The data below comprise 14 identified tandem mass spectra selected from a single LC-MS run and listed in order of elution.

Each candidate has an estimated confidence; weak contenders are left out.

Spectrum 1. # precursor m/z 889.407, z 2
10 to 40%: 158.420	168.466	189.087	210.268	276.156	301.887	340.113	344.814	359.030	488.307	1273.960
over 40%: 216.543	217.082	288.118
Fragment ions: 276.16 [y2], 488.31 [y4], 217.08 [b2], 288.12 [b3], 189.09 [a2]
Peptide call: SEAMNSFGDDHVLVEK
Reliability: strong
Modifications: none; Chemical formula: C75H116N20O28S; Bond coverage: 4 of 15; Organism: Aspergillus fumigatus

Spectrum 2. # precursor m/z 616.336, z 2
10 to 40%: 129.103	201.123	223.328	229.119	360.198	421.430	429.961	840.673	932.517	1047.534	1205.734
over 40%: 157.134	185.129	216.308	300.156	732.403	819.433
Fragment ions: 360.20 [y3], 732.40 [y7], 819.43 [y8], 932.52 [y9], 1047.53 [y10], 185.13 [b2], 300.16 [b3], 157.13 [a2], 201.12 [int LS], 229.12 [int LD]
Peptide call: ALDLSGTTLQGR
Reliability: strong
Modifications: none; Chemical formula: C51H90N16O19; Bond coverage: 5 of 11; Organism: Aspergillus fumigatus

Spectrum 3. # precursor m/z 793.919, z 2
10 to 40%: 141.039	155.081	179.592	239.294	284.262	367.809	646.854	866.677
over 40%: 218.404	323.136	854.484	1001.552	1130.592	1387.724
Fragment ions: 854.48 [y9], 1001.55 [y10], 1130.59 [y11], 1387.72 [y14]
Peptide call: QAASVEFAQGPGVGLR
Reliability: strong
Modifications: none; Chemical formula: C69H111N21O22; Bond coverage: 4 of 15; Organism: Aspergillus fumigatus

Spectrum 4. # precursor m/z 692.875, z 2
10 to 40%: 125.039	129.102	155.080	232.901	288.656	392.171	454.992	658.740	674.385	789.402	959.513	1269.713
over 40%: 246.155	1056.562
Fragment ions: 246.16 [y2], 674.39 [y6], 789.40 [y7], 959.51 [y9], 1056.56 [y10], 155.08 [int PG]
Peptide call: ISQPGIDVTLDAR
Reliability: strong
Modifications: none; Chemical formula: C59H101N17O21; Bond coverage: 5 of 12; Organism: Aspergillus fumigatus

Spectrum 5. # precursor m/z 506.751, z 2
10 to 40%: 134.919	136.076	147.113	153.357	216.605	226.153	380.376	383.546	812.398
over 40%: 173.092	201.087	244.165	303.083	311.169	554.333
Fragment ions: 147.11 [y1], 244.17 [y2], 554.33 [y6], 201.09 [b2], 226.15 [y2-H2O], 173.09 [a2], 311.17 [int PAAA]
Peptide call: AEEEPAAAPK
Reliability: strong
Modifications: none; Chemical formula: C43H69N11O17; Bond coverage: 4 of 9; Organism: Aspergillus fumigatus

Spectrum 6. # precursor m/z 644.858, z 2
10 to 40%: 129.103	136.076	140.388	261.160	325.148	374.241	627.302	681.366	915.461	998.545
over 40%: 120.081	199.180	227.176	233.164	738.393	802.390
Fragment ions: 802.39 [y8], 915.46 [y9], 227.18 [b2], 374.24 [b3], 681.37 [y7-CH4SO], 738.39 [y8-CH4SO], 998.55 [y10-CH4SO], 199.18 [a2], 233.16 [int IF-CO], 261.16 [int IF], 120.08 [imm. F]
Peptide call: IIFIGPPASAM[Oxidation]R
Reliability: strong
Modifications: oxidation on M11; Chemical formula: C59H97N15O15S; Bond coverage: 3 of 11; Organism: Aspergillus fumigatus

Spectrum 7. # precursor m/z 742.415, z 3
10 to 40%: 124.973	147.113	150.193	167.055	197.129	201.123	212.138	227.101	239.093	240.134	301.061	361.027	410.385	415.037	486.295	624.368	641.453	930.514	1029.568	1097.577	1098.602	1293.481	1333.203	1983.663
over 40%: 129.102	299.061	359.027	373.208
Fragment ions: 147.11 [y1], 373.21 [y3], 486.30 [y4], 930.51 [y8], 1029.57 [y9], 624.37 [b6], 1097.58 [b11], 129.10 [y1-H2O]
Peptide call: AEKPVVSATVDVVETTILPEK
Reliability: strong
Modifications: none; Chemical formula: C99H169N23O34; Bond coverage: 7 of 20; Organism: Aspergillus fumigatus

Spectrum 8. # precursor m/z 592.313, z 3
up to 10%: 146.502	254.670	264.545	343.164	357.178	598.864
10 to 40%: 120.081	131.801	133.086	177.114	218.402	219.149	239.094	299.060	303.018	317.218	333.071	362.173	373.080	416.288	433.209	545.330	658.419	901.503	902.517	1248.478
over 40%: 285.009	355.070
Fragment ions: 317.22 [y3], 416.29 [y4], 545.33 [y5], 658.42 [y6], 901.50 [y8], 362.17 [b3], 433.21 [b4], 219.15 [a2], 343.16 [int LND], 357.18 [int DQL], 120.08 [imm. F]
Peptide call: VFDALNDVDQLEVGIK
Reliability: strong
Modifications: none; Chemical formula: C79H127N19O27; Bond coverage: 7 of 15; Organism: Aspergillus fumigatus

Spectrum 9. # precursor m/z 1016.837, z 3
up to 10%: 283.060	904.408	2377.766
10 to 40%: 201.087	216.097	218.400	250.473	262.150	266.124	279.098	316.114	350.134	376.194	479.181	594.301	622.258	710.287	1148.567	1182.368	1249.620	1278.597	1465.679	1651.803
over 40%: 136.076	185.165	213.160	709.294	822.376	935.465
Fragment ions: 262.15 [y2], 376.19 [y3], 622.26 [y5], 709.29 [y6], 822.38 [y7], 935.47 [y8], 1148.57 [y10], 1249.62 [y11], 1465.68 [y13], 1651.80 [y15], 213.16 [b2], 185.17 [a2], 201.09 [int AE], 216.10 [int SQ], 266.12 [int HQ], 279.10 [int YD], 316.11 [int DAE], 350.13 [int YDA], 136.08 [imm. Y]
Peptide call: VLYDAEISQIHQSVTDTNVILSMDNSR
Reliability: strong
Modifications: none; Chemical formula: C129H210N36O47S; Bond coverage: 11 of 26; Organism: Homo sapiens

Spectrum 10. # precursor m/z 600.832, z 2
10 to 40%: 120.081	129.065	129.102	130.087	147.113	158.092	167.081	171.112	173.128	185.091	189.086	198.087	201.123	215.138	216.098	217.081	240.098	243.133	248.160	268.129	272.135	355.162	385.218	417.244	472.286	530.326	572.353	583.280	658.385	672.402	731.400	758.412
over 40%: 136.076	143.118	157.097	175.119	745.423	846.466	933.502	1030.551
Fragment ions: 175.12 [y1], 417.24 [y3], 530.33 [y4], 658.39 [y5], 745.42 [y6], 846.47 [y7], 933.50 [y8], 1030.55 [y9], 171.11 [b2], 158.09 [y1-NH3], 143.12 [a2], 157.10 [int PS-CO], 167.08 [int PS-H2O], 185.09 [int PS], 189.09 [int ST], 198.09 [int SQ-H2O], 215.14 [int IE-CO], 216.10 [int SQ], 243.13 [int IE]
Peptide call: GIPSTSQIIER
Reliability: very strong
Modifications: none; Chemical formula: C51H89N15O18; Bond coverage: 8 of 10; Organism: Aspergillus fumigatus

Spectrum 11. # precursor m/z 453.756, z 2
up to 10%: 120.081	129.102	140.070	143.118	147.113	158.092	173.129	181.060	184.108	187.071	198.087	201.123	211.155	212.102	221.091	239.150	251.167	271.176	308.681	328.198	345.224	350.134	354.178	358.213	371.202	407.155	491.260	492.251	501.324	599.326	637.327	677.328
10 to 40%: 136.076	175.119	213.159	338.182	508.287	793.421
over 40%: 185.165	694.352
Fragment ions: 175.12 [y1], 345.22 [y3], 508.29 [y4], 637.33 [y5], 694.35 [y6], 793.42 [y7], 213.16 [b2], 158.09 [y1-NH3], 271.18 [y2-NH3], 328.20 [y3-NH3], 491.26 [y4-NH3], 677.33 [y6-NH3], 185.17 [a2], 187.07 [int GE], 221.09 [int YG], 350.13 [int GEY], 407.16 [int GEYG], 136.08 [imm. Y]
Peptide call: IVGEYGLR
Reliability: very strong
Modifications: none; Chemical formula: C41H67N11O12; Bond coverage: 6 of 7; Organism: Aspergillus fumigatus

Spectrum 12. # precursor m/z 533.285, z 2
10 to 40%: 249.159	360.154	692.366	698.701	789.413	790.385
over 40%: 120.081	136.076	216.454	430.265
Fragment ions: 430.27 [y4], 692.37 [y6], 789.41 [y7], 249.16 [a2], 360.15 [int PFD], 120.08 [imm. F], 136.08 [imm. Y]
Peptide call: YIPFDPVSK
Reliability: strong
Modifications: none; Chemical formula: C52H76N10O14; Bond coverage: 3 of 8; Organism: Aspergillus fumigatus

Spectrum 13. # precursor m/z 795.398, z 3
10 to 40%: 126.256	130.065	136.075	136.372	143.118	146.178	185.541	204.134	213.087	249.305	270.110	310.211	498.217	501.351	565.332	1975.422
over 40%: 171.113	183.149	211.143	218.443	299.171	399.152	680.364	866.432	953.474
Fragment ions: 204.13 [y2], 565.33 [y5], 680.36 [y6], 866.43 [y7], 953.47 [y8], 171.11 [b2], 299.17 [b3], 143.12 [a2], 270.11 [int PDG], 310.21 [int VPL], 399.15 [int PDGE], 498.22 [int PDGEV], 136.08 [imm. Y]
Peptide call: GIQYYPDGEVPLVSWDFTLGK
Reliability: strong
Modifications: none; Chemical formula: C113H162N24O33; Bond coverage: 7 of 20; Organism: Aspergillus fumigatus

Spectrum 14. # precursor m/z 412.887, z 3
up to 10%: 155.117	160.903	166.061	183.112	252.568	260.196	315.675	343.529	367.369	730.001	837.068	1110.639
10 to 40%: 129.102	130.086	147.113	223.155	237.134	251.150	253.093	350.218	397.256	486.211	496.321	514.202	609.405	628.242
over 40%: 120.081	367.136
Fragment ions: 147.11 [y1], 260.20 [y2], 397.26 [y3], 496.32 [y4], 609.41 [y5], 253.09 [b2], 367.14 [b4], 514.20 [b5], 628.24 [b6], 129.10 [y1-H2O], 130.09 [y1-NH3], 486.21 [a5], 223.16 [int HI-CO], 237.13 [int VH], 251.15 [int HI], 350.22 [int IVH], 120.08 [imm. F]
Peptide call: HDGGFNIVHIK
Reliability: very strong
Modifications: none; Chemical formula: C56H85N17O15; Bond coverage: 8 of 10; Organism: Aspergillus fumigatus

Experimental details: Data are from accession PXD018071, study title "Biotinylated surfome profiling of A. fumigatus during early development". Species sampled: Aspergillus fumigatus CEA10. Experimental condition: strain: CEA10; extract: SDS buffer extract. The peptides result from digestion with trypsin. Instrument used: Q Exactive HF.